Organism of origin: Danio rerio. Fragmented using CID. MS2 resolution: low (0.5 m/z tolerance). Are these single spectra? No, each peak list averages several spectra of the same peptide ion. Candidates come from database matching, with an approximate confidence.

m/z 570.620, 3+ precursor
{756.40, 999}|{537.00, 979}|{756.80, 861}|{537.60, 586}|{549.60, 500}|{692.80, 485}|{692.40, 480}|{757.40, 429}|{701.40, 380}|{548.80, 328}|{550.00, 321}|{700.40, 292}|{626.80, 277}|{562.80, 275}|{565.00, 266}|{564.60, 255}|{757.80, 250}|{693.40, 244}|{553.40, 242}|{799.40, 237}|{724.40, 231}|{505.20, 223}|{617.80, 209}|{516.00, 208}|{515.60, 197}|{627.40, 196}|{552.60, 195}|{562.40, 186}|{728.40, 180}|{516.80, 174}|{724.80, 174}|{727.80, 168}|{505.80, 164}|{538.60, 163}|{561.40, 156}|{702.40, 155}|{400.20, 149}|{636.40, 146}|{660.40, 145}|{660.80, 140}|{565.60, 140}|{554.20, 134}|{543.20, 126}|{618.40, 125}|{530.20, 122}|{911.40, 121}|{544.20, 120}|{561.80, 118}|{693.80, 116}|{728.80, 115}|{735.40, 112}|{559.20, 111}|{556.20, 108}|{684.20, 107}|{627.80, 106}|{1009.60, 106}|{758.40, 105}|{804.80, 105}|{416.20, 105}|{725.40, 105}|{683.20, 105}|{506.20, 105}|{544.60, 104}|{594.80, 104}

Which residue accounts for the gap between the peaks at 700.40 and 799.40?
Difference 99.00, in line with valine (V) (residue mass 99.07).

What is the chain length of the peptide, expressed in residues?
The peptide has 15 residues.

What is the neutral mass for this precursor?
Computed: 1708.838 Da. Method: (m/z − 1.00728) × 3.

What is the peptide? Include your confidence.
TPGAMENPLVM[Oxidation]HQLR
Match probability: 0.99
Also possible: none close

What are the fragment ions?
416.20 [y(3)], 553.40 [y(4)], 700.40 [y(5)], 799.40 [y(6)], 1009.60 [y(8)], 562.40 [y(9)^2], 626.80 [y(10)^2], 692.80 [y(11)^2], 756.40 [y(13)^2], 537.00 [y(14)^3], 701.40 [b(7)], 911.40 [b(9)], 702.40 [b(7)+i]

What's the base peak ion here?
It is y(13)^2 at m/z 756.40: the last 13 residues (GAMENPLVMHQLR), charge 2+.

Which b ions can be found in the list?
b7 and b9.

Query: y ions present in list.
y3, y4, y5, y6, y8, y9, y10, y11, y13 and y14.

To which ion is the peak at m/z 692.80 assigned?
m/z 692.80 = y(11)^2; the last 11 residues (MENPLVMHQLR), charge 2+.